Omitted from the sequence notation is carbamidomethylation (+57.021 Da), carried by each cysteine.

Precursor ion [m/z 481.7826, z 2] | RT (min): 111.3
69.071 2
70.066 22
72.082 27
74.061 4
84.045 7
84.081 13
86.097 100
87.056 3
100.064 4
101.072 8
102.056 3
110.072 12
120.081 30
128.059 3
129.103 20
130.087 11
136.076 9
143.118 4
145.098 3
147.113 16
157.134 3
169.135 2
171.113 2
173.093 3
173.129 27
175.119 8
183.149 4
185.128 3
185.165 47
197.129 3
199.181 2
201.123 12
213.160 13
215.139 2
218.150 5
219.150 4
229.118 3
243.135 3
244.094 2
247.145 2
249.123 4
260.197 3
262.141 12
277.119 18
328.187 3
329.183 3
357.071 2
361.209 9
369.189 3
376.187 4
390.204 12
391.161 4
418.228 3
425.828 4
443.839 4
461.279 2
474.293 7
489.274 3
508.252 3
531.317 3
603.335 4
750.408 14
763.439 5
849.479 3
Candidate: IVFELVDK
Match probability: 98%
Modified residues: none; Molecular formula: C46H75N9O13; Monoisotopic mass: 961.5484 Da; Precursor error: +2.3 ppm; Bonds covered: 7 of 7; Neutral mass: 961.551 Da; Residues whose order the peaks leave open: none
Ion assignments: {"y1": 147.11, "y2": 262.14, "y3": 361.21, "y4": 474.29, "y5": 603.34, "y6": 750.41, "y7": 849.48, "b2": 213.16, "b4": 489.27, "y1-H2O": 129.10, "y1-NH3": 130.09, "a2": 185.17, "a4": 461.28, "int(EL-CO)": 215.14, "int(VF-CO)": 219.15, "int(EL)": 243.14, "int(VF)": 247.15, "int(FE-CO)": 249.12, "int(FE)": 277.12, "int(LVD)": 328.19, "int(VFE)": 376.19, "int(FEL)": 390.20, "immonium V": 72.08, "immonium E-H2O": 84.05, "immonium K-NH3": 84.08, "immonium L/I": 86.10, "immonium E": 102.06, "immonium F": 120.08}

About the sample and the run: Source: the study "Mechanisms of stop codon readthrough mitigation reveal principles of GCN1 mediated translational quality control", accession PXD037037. Species in the dataset: Caenorhabditis elegans and Homo sapiens. The protein sample was treated with trypsin for digestion. The mass spectrometer used was Q Exactive HF, with HCD as the fragmentation method.